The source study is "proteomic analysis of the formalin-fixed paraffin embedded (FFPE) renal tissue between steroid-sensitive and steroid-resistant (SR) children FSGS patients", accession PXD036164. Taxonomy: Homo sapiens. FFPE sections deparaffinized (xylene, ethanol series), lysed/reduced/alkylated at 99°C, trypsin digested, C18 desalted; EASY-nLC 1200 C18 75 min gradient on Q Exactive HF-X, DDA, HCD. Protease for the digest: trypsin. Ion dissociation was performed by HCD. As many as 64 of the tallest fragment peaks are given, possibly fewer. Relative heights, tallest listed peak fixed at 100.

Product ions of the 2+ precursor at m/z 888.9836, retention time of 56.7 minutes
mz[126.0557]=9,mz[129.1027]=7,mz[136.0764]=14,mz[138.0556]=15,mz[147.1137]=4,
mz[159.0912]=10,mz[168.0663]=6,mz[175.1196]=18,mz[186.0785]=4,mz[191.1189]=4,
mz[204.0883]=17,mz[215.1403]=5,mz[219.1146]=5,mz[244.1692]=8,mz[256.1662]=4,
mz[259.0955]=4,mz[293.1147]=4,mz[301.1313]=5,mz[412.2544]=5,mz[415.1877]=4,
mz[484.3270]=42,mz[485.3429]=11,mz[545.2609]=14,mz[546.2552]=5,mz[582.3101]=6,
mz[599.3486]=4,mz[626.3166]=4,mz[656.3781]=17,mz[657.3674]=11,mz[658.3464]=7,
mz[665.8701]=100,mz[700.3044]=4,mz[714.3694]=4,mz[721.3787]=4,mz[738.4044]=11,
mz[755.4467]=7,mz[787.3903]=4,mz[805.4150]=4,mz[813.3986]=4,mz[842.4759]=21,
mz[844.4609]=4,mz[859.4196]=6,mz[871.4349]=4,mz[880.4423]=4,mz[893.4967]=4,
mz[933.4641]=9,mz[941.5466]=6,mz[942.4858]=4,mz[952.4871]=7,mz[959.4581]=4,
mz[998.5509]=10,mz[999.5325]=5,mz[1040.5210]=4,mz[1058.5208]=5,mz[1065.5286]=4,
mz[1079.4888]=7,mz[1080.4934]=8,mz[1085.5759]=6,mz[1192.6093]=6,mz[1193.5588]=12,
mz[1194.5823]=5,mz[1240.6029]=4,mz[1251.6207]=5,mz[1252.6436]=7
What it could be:
* AFIDPLGLPDRPFYR (confident)
Elemental formula: C85H125N21O21
Theoretical neutral mass: 1775.9359 Da
Precursor mass error: +9.4 ppm
Matched intensity: 33%
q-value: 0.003
Observed mass: 1775.953 Da
Matched peaks: 665.8701 [y11++]; 175.1196 [y1]; 136.0764 [Y immonium]; 738.4044 [y5]; 657.3674 [b6]; 933.4641 [y7-NH3]; 582.3101 [y4]; 219.1146 [b2]; 844.4609 [y14-H2O++]; 714.3694 [b7]; 721.3787 [y5-NH3]; 191.1189 [a2]
Probably co-isolated: LEGDMATIQVYEETSGVSVGDPVLR [z=3] - 415.1877 [b4]; 484.3270 [y4]; 656.3781 [y6]; 755.4467 [y7]; 842.4759 [y8]; 941.5466 [y9]; 959.4581 [b9]; 1058.5208 [b10]